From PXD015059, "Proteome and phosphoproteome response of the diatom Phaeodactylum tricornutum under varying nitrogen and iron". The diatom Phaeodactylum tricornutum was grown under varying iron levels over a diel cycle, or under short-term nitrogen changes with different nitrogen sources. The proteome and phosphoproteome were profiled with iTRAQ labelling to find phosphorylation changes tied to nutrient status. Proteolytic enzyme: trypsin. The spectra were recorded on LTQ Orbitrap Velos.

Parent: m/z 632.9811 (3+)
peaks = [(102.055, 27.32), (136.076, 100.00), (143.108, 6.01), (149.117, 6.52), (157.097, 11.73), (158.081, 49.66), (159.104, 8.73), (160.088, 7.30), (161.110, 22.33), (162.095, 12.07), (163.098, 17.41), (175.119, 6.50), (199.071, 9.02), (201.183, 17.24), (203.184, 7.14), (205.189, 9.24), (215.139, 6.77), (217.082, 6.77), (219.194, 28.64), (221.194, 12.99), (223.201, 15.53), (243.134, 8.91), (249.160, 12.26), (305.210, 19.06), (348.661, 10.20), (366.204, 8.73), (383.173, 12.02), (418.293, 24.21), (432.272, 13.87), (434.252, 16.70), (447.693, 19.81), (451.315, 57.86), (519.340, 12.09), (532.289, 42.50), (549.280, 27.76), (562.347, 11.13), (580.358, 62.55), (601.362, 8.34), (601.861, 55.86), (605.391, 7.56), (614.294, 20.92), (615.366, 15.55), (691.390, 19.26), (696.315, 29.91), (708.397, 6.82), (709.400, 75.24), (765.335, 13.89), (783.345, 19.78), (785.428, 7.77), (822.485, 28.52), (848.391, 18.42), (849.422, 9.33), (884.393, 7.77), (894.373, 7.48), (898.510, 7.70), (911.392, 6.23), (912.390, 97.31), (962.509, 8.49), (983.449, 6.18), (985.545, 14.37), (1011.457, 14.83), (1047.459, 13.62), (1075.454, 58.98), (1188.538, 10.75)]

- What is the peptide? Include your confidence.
  - (+304.21)-EDM(+15.99)SEYLEEK(+304.21) (confident, 99%)

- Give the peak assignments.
  102.055: imm E, 136.076: imm Y, 199.071: internal SE-H2O, 215.139: internal LE-CO, 217.082: internal SE, 243.134: internal LE, 305.210: whole tag, 434.252: b1, 451.315: y1, 549.280: b2, 562.347: y2-H2O, 580.358: y2, 691.390: y3-H2O, 696.315: b3, 709.400: y3, 765.335: b4-H2O, 783.345: b4, 822.485: y4, 848.391: b5-CH4SO, 884.393: a5, 894.373: b5-H2O, 912.390: b5, 985.545: y5, 1011.457: b6-CH4SO, 1047.459: a6, 1075.454: b6, 1188.538: b7

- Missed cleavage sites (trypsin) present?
  Missed sites: 0.